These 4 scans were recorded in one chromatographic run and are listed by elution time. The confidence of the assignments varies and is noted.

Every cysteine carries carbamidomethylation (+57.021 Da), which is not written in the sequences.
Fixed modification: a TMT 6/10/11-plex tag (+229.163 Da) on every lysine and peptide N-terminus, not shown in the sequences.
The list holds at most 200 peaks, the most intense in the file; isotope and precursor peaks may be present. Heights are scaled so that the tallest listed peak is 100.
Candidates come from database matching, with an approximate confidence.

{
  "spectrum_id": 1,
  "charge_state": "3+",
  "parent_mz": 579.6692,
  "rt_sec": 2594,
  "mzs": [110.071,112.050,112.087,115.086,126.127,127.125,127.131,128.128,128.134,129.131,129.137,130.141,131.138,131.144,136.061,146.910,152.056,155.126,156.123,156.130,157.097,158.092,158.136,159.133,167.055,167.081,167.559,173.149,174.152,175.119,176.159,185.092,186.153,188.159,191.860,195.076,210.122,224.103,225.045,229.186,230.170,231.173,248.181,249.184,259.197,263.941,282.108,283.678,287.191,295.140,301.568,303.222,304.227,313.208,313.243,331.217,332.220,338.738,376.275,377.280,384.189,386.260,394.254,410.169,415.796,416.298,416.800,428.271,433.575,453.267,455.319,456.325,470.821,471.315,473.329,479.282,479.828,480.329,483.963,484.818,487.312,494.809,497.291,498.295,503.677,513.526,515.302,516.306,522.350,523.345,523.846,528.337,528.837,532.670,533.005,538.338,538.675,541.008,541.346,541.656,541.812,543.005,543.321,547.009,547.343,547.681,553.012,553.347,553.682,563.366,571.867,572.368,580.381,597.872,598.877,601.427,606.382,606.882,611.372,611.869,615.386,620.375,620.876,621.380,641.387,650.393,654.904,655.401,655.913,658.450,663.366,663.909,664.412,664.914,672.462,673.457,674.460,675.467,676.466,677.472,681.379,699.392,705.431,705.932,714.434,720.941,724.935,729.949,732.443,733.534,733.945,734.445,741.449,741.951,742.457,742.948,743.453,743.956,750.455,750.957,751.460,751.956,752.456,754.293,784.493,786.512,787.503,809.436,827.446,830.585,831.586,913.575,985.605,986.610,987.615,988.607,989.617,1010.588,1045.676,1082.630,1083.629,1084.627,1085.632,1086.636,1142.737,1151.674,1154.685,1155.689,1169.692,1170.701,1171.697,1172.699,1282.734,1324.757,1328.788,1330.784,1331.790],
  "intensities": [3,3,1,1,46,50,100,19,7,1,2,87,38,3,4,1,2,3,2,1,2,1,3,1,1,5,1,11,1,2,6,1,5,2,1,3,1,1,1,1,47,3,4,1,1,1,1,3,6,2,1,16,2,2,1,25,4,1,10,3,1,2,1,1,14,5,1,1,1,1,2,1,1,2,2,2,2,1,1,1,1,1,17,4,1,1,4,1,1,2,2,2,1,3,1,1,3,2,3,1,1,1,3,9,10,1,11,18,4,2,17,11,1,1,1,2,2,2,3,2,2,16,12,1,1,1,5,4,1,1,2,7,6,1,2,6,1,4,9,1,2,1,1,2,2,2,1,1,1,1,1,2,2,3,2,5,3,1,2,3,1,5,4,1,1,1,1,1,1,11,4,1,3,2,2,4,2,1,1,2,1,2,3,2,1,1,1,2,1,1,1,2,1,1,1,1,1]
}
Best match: TPS(ph)PSQPKK - very strong, 98%
Explained peaks:
376.275 y1 +K
733.534 y2 +K
830.585 y3 +P
415.796 y3²⁺
479.828 y4²⁺ +Q
1045.676 y5 +S
523.345 y5²⁺
1142.737 y6 +P
571.867 y6²⁺
331.217 b1 +T
428.271 b2 +P
471.315 y4-NH3²⁺
606.382 y7-H3PO4²⁺
654.904 y8-H3PO4²⁺
497.291 b3-H3PO4
681.379 b5-H3PO4
809.436 b6-H3PO4
303.222 a1
547.009 precursor-H3PO4³⁺
230.170 tag ion
126.127 tag reporter
127.125 tag reporter
127.131 tag reporter
128.128 tag reporter
128.134 tag reporter
129.131 tag reporter
129.137 tag reporter
130.141 tag reporter
131.138 tag reporter
131.144 tag reporter
231.173 tag ion 13C
304.227 a1 13C
332.220 b1 13C
377.280 y1 13C
416.298 y3²⁺ 13C
416.800 y3²⁺ 13C2
480.329 y4²⁺ 13C
498.295 b3-H3PO4 13C
523.846 y5²⁺ 13C
547.343 precursor-H3PO4³⁺ 13C
547.681 precursor-H3PO4³⁺ 13C2
572.368 y6²⁺ 13C
606.882 y7-H3PO4²⁺ 13C
655.401 y8-H3PO4²⁺ 13C
831.586 y3 13C

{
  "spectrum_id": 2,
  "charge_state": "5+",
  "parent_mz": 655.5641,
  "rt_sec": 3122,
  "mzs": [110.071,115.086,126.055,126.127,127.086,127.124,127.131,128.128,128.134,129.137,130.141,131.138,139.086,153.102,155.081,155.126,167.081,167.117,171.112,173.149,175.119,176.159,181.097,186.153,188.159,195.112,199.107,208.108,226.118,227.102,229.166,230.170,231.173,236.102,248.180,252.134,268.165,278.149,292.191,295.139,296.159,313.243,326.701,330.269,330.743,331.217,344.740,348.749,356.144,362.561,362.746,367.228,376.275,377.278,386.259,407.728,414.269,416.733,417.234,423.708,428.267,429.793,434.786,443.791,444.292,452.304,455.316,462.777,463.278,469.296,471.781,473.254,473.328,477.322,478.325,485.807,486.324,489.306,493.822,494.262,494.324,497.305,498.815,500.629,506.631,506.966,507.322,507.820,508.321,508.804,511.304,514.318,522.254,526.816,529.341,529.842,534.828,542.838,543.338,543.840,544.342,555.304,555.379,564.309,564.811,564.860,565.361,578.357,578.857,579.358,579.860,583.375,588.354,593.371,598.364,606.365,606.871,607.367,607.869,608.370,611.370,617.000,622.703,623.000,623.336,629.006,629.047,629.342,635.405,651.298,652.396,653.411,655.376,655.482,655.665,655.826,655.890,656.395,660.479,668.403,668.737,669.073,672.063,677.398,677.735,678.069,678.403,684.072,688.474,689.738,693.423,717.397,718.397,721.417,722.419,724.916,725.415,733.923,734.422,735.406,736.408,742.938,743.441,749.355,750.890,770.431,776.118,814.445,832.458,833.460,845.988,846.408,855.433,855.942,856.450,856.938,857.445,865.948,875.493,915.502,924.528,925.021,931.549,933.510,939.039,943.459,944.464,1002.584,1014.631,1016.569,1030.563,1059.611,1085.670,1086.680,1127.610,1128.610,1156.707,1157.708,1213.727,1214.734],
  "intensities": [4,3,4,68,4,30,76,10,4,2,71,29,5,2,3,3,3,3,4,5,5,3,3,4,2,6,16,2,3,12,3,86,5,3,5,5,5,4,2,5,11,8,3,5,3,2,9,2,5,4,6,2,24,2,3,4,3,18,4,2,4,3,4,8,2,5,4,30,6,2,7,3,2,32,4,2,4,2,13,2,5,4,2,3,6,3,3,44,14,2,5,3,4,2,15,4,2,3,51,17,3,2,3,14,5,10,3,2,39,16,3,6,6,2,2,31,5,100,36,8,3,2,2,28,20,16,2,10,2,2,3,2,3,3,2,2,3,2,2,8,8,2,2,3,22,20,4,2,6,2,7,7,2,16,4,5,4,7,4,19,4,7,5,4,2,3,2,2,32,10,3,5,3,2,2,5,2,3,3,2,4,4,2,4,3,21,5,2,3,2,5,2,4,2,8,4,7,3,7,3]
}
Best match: TKPTQAAGPSS(ph)PQKPPTPEETK - moderate, 80% / TKPTQAAGPS(ph)SPQKPPTPEETK - very weak, 20%
Explained peaks for the first candidate:
376.275 y1 +K
477.322 y2 +T
606.365 y3 +E
735.406 y4 +E
832.458 y5 +P
416.733 y5²⁺
933.510 y6 +T
1030.563 y7 +P
1127.610 y8 +P
564.309 y8²⁺
742.938 y9²⁺ +K
331.217 b1 +T
688.474 b2 +K
344.740 b2²⁺
443.791 b4²⁺ +PT
1014.631 b5 +Q
507.820 b5²⁺
1085.670 b6 +A
543.338 b6²⁺
1156.707 b7 +A
578.857 b7²⁺
1213.727 b8 +G
607.367 b8²⁺
588.354 y3-H2O
717.397 y4-H2O
814.445 y5-H2O
407.728 y5-H2O²⁺
915.502 y6-H2O
555.304 y8-H2O²⁺
434.786 b4-H2O²⁺
498.815 b5-H2O²⁺
534.828 b6-NH3²⁺
598.364 b8-H2O²⁺
733.923 b11-H3PO4²⁺
660.479 a2
127.086 int(GP-CO)
155.081 int(GP)
167.117 int(PP-CO)
171.112 int(PT-CO)
181.097 int(PT-H2O)
195.112 int(PP)
199.107 int(PT)
226.118 int(PQ)
227.102 int(PE)
278.149 int(PPT-H2O)
296.159 int(PPT)
356.144 int(PEE)
455.316 int(KP)
486.324 int(QK)
522.254 int(PPTPE)
583.375 int(PQK)
651.298 int(PPTPEE)
230.170 tag ion
126.127 tag reporter
127.124 tag reporter
127.131 tag reporter
128.128 tag reporter
128.134 tag reporter
129.137 tag reporter
130.141 tag reporter
131.138 tag reporter
231.173 tag ion 13C
377.278 y1 13C
417.234 y5²⁺ 13C
444.292 b4²⁺ 13C
478.325 y2 13C
508.321 b5²⁺ 13C
543.840 b6²⁺ 13C
544.342 b6²⁺ 13C2
564.811 y8²⁺ 13C
579.358 b7²⁺ 13C
579.860 b7²⁺ 13C2
607.869 b8²⁺ 13C
608.370 b8²⁺ 13C2
718.397 y4-H2O 13C
734.422 b11-H3PO4²⁺ 13C
736.408 y4 13C
743.441 y9²⁺ 13C
833.460 y5 13C
1086.680 b6 13C
1128.610 y8 13C
1157.708 b7 13C
1214.734 b8 13C

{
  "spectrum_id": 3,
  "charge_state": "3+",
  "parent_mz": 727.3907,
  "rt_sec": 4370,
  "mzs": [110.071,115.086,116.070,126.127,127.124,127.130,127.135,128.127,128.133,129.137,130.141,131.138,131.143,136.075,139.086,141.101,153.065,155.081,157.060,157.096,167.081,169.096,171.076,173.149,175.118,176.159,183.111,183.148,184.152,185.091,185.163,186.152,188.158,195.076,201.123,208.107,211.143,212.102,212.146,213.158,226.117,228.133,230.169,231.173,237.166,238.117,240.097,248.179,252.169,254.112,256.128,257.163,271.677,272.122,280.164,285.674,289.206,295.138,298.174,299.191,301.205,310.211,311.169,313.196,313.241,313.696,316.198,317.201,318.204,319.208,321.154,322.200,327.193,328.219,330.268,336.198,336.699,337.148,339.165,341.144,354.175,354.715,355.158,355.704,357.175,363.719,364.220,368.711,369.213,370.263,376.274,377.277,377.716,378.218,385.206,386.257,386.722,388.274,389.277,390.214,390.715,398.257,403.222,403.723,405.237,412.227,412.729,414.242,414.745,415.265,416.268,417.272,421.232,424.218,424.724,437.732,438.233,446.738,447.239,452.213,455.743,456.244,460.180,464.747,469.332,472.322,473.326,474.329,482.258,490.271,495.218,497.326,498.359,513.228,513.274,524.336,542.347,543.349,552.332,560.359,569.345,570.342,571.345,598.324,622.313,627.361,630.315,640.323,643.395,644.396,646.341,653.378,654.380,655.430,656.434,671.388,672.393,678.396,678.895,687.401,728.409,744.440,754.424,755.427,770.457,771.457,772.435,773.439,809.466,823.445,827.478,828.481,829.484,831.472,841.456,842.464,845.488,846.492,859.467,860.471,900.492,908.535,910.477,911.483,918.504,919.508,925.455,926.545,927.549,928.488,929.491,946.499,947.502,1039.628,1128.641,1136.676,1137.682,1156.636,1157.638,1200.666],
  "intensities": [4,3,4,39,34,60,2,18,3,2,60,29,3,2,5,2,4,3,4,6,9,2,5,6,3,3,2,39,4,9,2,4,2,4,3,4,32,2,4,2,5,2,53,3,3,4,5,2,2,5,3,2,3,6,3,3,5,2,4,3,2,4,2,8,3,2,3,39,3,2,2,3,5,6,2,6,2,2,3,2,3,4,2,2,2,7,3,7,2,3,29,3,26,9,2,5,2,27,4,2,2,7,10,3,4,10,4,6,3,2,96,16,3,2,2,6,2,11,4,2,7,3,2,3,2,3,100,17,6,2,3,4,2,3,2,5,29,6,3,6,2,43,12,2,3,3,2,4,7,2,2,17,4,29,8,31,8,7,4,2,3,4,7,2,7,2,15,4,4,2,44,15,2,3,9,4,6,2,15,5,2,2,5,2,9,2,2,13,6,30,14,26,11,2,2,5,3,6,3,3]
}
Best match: SVPGTTSSPLVGDIS(ph)PK - very strong, 99%
Explained peaks:
376.274 y1 +K
473.326 y2 +P
237.166 y2²⁺
640.323 y3 +S(ph)
925.455 y6 +GDI
317.201 b1 +S
416.268 b2 +V
570.342 b4 +PG
671.388 b5 +T
772.435 b6 +T
859.467 b7 +S
946.499 b8 +S
1156.636 b10 +PL
542.347 y3-H3PO4
622.313 y3-H2O
271.677 y3-H3PO4²⁺
655.430 y4-H3PO4
328.219 y4-H3PO4²⁺
770.457 y5-H3PO4
827.478 y6-H3PO4
414.242 y6-H3PO4²⁺
926.545 y7-H3PO4
1039.628 y8-H3PO4
1136.676 y9-H3PO4
398.257 b2-H2O
552.332 b4-H2O
653.378 b5-H2O
754.424 b6-H2O
841.456 b7-H2O
928.488 b8-H2O
289.206 a1
388.274 a2
643.395 a5
744.440 a6
831.472 a7
918.504 a8
1128.641 a10
155.081 int(PG)
157.096 int(VG)
167.081 int(SP-H2O)
183.148 int(PL-CO)
185.091 int(SP)
185.163 int(LV-CO)
211.143 int(PL)
213.158 int(LV)
238.117 int(PGT-H2O)
254.112 int(SSP-H2O)
256.128 int(PGT)
272.122 int(SSP)
280.164 int(SPL-H2O)
298.174 int(SPL)
310.211 int(PLV)
357.175 int(PGTT)
385.206 int(SSPL)
482.258 int(PLVGD)
230.169 tag ion
126.127 tag reporter
127.124 tag reporter
127.130 tag reporter
127.135 tag reporter
128.127 tag reporter
128.133 tag reporter
129.137 tag reporter
130.141 tag reporter
131.138 tag reporter
131.143 tag reporter
184.152 int(PL-CO) 13C
212.146 int(PL) 13C
231.173 tag ion 13C
318.204 b1 13C
377.277 y1 13C
389.277 a2 13C
414.745 y6-H3PO4²⁺ 13C
417.272 b2 13C
474.329 y2 13C
543.349 y3-H3PO4 13C
571.345 b4 13C
644.396 a5 13C
654.380 b5-H2O 13C
656.434 y4-H3PO4 13C
672.393 b5 13C
755.427 b6-H2O 13C
771.457 y5-H3PO4 13C
773.439 b6 13C
828.481 y6-H3PO4 13C
829.484 y6-H3PO4 13C2
842.464 b7-H2O 13C
860.471 b7 13C
919.508 a8 13C
927.549 y7-H3PO4 13C
929.491 b8-H2O 13C
947.502 b8 13C
1137.682 y9-H3PO4 13C
1157.638 b10 13C

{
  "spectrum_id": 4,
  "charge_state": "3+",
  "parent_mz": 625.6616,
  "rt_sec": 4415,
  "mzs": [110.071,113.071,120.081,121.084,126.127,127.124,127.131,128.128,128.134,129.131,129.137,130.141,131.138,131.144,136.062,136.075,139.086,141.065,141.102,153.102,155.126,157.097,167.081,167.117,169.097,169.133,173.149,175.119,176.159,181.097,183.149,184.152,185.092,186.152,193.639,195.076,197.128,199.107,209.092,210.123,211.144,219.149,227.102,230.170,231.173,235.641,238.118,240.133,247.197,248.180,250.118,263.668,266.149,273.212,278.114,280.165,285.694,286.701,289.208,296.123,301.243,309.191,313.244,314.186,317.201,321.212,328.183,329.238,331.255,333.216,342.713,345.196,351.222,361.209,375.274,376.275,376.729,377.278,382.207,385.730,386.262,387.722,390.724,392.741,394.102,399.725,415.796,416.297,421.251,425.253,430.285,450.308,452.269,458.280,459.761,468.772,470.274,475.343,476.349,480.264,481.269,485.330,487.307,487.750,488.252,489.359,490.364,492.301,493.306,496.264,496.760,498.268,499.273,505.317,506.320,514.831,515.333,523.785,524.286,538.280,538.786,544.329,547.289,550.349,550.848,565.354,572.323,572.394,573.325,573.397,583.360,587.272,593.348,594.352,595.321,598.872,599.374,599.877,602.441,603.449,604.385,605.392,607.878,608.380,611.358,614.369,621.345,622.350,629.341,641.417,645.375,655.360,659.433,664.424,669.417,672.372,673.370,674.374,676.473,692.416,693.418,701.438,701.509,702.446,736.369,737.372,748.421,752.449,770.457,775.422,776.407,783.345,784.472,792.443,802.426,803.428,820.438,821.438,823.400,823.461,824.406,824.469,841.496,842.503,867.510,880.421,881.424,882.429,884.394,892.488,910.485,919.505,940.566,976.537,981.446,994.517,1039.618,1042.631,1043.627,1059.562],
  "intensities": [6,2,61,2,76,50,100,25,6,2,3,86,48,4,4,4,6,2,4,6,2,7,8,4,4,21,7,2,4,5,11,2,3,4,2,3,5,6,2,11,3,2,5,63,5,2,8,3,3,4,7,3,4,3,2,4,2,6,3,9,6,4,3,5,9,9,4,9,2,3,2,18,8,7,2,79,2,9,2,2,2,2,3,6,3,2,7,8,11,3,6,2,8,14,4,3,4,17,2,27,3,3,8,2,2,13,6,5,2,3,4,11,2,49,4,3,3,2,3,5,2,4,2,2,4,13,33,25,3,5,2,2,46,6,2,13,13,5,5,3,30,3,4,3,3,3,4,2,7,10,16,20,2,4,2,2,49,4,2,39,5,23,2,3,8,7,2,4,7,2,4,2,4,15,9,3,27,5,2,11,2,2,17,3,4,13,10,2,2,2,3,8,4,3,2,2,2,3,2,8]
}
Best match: SYIVMSPES(ph)PVK - very strong, 99%
Explained peaks:
376.275 y1 +K
475.343 y2 +V
572.394 y3 +P
286.701 y3²⁺
317.201 b1 +S
480.264 b2 +Y
593.348 b3 +I
692.416 b4 +V
823.461 b5 +M
910.485 b6 +S
641.417 y4-H3PO4
321.212 y4-H3PO4²⁺
770.457 y5-H3PO4
385.730 y5-H3PO4²⁺
867.510 y6-H3PO4
289.208 a1
452.269 a2
565.354 a3
664.424 a4
394.102 int(PES(ph))
136.075 Imm-Y
230.170 tag ion
126.127 tag reporter
127.124 tag reporter
127.131 tag reporter
128.128 tag reporter
128.134 tag reporter
129.131 tag reporter
129.137 tag reporter
130.141 tag reporter
131.138 tag reporter
131.144 tag reporter
231.173 tag ion 13C
377.278 y1 13C
476.349 y2 13C
481.269 b2 13C
573.397 y3 13C
594.352 b3 13C
693.418 b4 13C
824.469 b5 13C

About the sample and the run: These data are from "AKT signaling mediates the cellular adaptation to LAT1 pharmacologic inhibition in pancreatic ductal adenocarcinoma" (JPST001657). Organism(s): Homo sapiens. The study asks how pancreatic cancer cells adapt to pharmacologic inhibition of the amino acid transporter LAT1. MIA PaCa-2 cells were treated with the LAT1 inhibitor JPH203, and a second experiment combined it with the AKT inhibitor MK-2206. Each experiment is one TMT-multiplexed set: the phosphoproteomics set was enriched by IMAC and run as several fractions, and the combination set was run as two runs. Peptides were generated by digestion with trypsin. The mass spectrometer used for acquisition was Q Exactive.